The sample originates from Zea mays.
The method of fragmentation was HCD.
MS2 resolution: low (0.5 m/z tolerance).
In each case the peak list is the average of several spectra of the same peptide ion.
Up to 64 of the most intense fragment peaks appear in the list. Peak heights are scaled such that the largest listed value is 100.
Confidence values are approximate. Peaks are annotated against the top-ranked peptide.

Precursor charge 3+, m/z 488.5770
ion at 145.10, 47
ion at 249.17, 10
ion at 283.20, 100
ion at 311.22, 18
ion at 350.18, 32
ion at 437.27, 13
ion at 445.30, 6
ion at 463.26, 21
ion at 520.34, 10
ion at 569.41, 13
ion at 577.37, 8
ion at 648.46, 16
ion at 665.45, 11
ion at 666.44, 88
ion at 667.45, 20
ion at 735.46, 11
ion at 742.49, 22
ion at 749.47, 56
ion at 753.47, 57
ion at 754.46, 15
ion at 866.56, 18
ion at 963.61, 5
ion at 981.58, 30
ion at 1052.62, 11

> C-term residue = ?
That is lysine (K).

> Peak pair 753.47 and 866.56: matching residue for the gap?
Delta = 113.09; match: leucine or isoleucine (L/I) (residue mass 113.08).

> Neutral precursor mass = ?
1462.709 Da, i.e. (m/z − 1.00728) × 3.

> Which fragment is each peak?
{"283.20": "a2", "666.44": "y6", "753.47": "y7", "981.58": "y9", "667.45": "y6 13C", "311.22": "b2", "866.56": "y8", "648.46": "y6-H2O", "754.46": "y7 13C", "437.27": "y4-NH3", "569.41": "y5", "735.46": "y7-H2O", "1052.62": "y10", "577.37": "y11 2+", "963.61": "y9-H2O"}

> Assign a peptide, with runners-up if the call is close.
YFTADLSPDHIGK, probability 0.99

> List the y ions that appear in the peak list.
y5, y6, y7, y8, y9, y10 and y11.

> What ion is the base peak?
It is a2 at m/z 283.20: the first 2 residues (YF), charge 1+, minus CO.